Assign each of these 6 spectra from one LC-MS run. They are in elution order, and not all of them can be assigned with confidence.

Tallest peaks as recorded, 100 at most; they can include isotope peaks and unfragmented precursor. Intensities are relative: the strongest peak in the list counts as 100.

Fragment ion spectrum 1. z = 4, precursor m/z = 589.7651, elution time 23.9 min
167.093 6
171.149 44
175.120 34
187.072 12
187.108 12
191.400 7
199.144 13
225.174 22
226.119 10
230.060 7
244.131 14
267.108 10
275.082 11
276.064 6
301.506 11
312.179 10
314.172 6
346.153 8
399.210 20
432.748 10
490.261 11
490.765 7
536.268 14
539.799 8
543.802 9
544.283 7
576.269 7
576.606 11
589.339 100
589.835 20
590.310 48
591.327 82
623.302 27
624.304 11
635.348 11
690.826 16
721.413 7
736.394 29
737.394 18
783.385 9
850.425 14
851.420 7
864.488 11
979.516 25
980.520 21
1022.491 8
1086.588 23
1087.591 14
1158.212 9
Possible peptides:
#1 AANC[+57.0215]DVC[+57.0215]GKGPGFGN[+0.9840]NISHSHR (toss-up)
#2 AANC[+57.0215]DVC[+57.0215]GKGPGFGNN[+0.9840]ISHSHR (long shot)
The peaks do not settle the modification site.
Protein match: Large ribosomal subunit protein bL28 (rpmB, A0ABY6ICA8) | Location: 2-23
Explained peaks under the best match: 175.120 y1, 312.179 y2, 346.153 C[+57.0215]GK internal, 399.210 y3, 536.268 y4, 576.269 y10-H2O²⁺, 623.302 y5, 624.304 y5+i, 690.826 y13²⁺, 736.394 y6, 737.394 y6+i, 783.385 y15²⁺, 850.425 y7, 1022.491 y9

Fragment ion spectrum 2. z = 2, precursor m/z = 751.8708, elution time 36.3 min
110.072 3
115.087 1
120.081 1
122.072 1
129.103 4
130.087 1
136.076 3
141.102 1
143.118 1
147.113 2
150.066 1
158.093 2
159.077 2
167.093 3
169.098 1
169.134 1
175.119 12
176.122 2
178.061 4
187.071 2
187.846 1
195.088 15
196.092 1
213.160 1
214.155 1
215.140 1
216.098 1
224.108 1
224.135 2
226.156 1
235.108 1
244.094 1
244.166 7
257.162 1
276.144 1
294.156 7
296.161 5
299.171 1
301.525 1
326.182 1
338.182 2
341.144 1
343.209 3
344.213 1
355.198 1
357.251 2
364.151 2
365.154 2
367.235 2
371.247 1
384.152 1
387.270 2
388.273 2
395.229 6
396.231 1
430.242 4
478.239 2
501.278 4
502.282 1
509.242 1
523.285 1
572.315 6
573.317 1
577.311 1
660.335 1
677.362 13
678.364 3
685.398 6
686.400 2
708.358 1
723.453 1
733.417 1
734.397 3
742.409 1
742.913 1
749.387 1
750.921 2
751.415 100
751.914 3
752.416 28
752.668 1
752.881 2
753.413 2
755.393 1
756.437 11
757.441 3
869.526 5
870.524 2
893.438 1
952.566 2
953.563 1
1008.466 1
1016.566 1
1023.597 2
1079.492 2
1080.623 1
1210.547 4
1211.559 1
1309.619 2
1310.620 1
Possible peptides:
#1 DAGN[+0.9840]GAM[+15.9949]IALAASPAR (very likely)
Modified residues: deamidation on N4 and oxidation on M7 | Formula: C61H103N19O23S
Explained peaks: 158.093 y1-NH3, 159.077 a2, 175.119 y1, 176.122 y1+i, 187.071 b2, 216.098 a3, 244.094 b3, 326.182 y3-NH3, 343.209 y3, 344.213 y3+i, 430.242 y4, 501.278 y5, 502.282 y5+i, 572.315 y6, 573.317 y6+i, 685.398 y7, 686.400 y7+i, 756.437 y8, 757.441 y8+i, 869.526 y9, 870.524 y9+i, 1016.566 y10, 1023.597 y11-CH4SO, 1080.623 y12-CH4SO

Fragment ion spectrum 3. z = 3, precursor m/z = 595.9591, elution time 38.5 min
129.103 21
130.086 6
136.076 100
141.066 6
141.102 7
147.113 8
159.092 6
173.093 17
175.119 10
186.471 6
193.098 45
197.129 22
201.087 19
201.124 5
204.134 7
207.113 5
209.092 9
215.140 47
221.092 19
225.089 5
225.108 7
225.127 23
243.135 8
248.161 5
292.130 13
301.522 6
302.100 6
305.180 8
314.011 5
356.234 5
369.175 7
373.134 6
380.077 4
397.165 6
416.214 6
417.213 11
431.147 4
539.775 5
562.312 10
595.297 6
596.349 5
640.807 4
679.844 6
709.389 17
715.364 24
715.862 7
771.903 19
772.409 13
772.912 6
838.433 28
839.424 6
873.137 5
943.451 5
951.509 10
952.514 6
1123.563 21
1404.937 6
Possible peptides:
#1 ELGYAEGDIEFKE[+57.0215]TK (toss-up)
#2 ELGYAEGDIEFK[+57.0215]ETK (long shot)
The peaks do not settle the modification site.
Explained peaks under the best match: 129.103 y1-H2O, 130.086 y1-NH3, 136.076 Y immonium, 147.113 y1, 173.093 AE-CO internal, 193.098 GY-CO internal, 201.087 AE internal, 215.140 a2, 221.092 GY internal, 225.127 b2-H2O, 243.135 b2, 248.161 y2, 292.130 GYA internal, 302.100 EGD internal, 373.134 AEGD internal, 416.214 y3-H2O, 709.389 y5, 838.433 y6, 951.509 y7, 952.514 y7+i, 1123.563 y9

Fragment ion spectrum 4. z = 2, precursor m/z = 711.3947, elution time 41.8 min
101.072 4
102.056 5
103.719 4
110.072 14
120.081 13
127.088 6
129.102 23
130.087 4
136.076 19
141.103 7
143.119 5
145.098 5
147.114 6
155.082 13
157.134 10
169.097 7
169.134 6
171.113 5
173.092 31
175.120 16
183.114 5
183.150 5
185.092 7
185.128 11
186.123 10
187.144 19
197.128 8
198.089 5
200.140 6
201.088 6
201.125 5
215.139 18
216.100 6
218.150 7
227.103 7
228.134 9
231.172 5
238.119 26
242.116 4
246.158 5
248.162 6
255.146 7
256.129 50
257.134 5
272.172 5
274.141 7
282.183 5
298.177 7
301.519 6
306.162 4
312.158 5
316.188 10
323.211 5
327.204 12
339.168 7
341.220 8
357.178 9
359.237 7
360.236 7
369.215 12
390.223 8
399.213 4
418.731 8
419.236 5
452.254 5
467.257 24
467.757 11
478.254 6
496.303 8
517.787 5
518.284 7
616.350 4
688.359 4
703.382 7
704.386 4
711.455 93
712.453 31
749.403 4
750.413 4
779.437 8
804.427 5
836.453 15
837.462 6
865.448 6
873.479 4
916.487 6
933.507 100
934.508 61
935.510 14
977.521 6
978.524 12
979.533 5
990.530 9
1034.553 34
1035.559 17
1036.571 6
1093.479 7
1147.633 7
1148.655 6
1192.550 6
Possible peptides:
#1 ATTITPGPWHLAR via the M+1 peak (near certain)
Modified residues: none | Formula: C65H101N19O17 | Protein match: Urease subunit alpha (ureC, A0ABY6I3H3) | Location: 174-186
Explained peaks: 110.072 H immonium, 145.098 a2, 155.082 b2-H2O, 157.134 LA-CO internal, 173.092 b2, 175.120 y1, 185.128 LA internal, 187.144 TI-CO internal, 197.128 TI-H2O internal, 215.139 TI internal, 246.158 y2, 256.129 b3-H2O, 257.134 b3-H2O+i, 274.141 b3, 298.177 TTI-H2O internal, 316.188 TTI internal, 359.237 y3, 369.215 b4-H2O, 390.223 y6²⁺, 418.731 y7²⁺, 419.236 y7²⁺+i, 467.257 y8²⁺, 467.757 y8²⁺+i, 496.303 y4, 517.787 y9²⁺, 518.284 y9²⁺+i, 688.359 PGPWHL internal, 779.437 y6, 836.453 y7, 837.462 y7+i, 916.487 y8-NH3, 933.507 y8, 934.508 y8+i, 935.510 y8+2i, 1034.553 y9, 1035.559 y9+i, 1036.571 y9+2i, 1147.633 y10

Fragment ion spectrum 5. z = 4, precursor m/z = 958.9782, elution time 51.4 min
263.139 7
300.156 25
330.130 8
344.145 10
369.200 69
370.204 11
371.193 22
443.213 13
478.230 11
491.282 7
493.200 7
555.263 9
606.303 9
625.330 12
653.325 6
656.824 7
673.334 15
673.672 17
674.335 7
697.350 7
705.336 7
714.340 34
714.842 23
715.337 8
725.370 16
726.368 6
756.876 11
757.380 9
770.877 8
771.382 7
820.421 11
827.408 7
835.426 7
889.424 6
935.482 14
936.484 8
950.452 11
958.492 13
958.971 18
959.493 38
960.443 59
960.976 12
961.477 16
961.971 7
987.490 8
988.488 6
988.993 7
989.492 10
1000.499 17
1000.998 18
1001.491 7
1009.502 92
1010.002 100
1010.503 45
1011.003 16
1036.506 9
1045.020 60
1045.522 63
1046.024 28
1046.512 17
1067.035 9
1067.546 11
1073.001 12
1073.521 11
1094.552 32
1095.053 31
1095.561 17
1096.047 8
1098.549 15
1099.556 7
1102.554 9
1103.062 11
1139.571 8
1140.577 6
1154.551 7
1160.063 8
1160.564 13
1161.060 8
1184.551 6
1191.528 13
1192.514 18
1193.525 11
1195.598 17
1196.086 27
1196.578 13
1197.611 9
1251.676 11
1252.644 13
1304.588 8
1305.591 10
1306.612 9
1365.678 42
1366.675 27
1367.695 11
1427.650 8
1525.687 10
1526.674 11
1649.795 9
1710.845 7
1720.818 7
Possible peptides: no confident match

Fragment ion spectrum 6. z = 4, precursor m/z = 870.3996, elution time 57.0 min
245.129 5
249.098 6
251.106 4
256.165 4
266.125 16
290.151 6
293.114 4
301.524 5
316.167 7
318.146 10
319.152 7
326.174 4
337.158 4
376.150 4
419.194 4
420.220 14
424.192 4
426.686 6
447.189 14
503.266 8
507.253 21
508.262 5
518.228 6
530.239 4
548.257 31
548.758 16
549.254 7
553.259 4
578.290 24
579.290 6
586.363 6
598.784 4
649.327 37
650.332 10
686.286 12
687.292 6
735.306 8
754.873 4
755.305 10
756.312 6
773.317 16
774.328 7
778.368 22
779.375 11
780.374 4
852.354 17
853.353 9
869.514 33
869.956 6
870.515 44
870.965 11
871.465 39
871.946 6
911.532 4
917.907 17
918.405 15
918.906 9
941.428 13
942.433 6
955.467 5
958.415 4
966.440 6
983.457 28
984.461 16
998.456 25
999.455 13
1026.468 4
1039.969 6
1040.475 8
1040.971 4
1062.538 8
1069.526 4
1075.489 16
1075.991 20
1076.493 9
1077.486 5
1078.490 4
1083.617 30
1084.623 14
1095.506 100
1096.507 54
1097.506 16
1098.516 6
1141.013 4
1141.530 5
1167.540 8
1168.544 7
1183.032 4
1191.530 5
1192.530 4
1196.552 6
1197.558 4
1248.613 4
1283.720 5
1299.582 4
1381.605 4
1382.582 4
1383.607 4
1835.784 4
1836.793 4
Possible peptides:
#1 HQASFDSPLPGWTSHADPFAMTPGYEAASGSTR via the M+2 peak (near certain)
Modified residues: none | Formula: C153H218N42O50S
Explained peaks: 245.129 y5-H2O²⁺, 249.098 b2-NH3, 266.125 b2, 293.114 YE internal, 316.167 y7-H2O²⁺, 318.146 PGY internal, 337.158 b3, 419.194 TPGY internal, 420.220 y4, 424.192 b4, 426.686 b8-H2O²⁺, 447.189 FDSP internal, 507.253 y5, 518.228 PGYEA internal, 548.257 y11²⁺, 548.758 y11²⁺+i, 549.254 y11²⁺+2i, 553.259 b5-H2O, 578.290 y6, 579.290 y6+i, 598.784 y12²⁺, 649.327 y7, 650.332 y7+i, 686.286 b6, 687.292 b6+i, 755.305 b7-H2O, 756.312 b7-H2O+i, 773.317 b7, 778.368 y8, 779.375 y8+i, 780.374 y8+2i, 852.354 b8-H2O, 853.353 b8-H2O+i, 917.907 b17²⁺, 918.405 b17²⁺+i, 918.906 b17²⁺+2i, 941.428 y9, 942.433 y9+i, 955.467 a9, 966.440 b18²⁺, 983.457 b9, 984.461 b9+i, 998.456 y10, 999.455 y10+i, 1039.969 b19²⁺, 1040.475 b19²⁺+i, 1040.971 b19²⁺+2i, 1075.489 b20²⁺, 1075.991 b20²⁺+i, 1076.493 b20²⁺+2i, 1095.506 y11, 1096.507 y11+i, 1097.506 y11+2i, 1098.516 y11+3i, 1141.013 b21²⁺, 1183.032 b22-NH3²⁺, 1191.530 b22²⁺, 1196.552 y12, 1197.558 y12+i, 1381.605 y14-NH3

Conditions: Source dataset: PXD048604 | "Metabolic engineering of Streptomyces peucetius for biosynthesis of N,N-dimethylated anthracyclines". Sample from Streptomyces peucetius subsp. caesius. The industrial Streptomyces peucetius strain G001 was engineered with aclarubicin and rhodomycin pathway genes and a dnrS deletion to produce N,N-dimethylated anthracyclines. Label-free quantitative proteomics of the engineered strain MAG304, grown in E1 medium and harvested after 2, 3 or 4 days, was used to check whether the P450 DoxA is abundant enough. Protease used: trypsin. The instrument was Q Exactive HF, and the fragmentation method was HCD.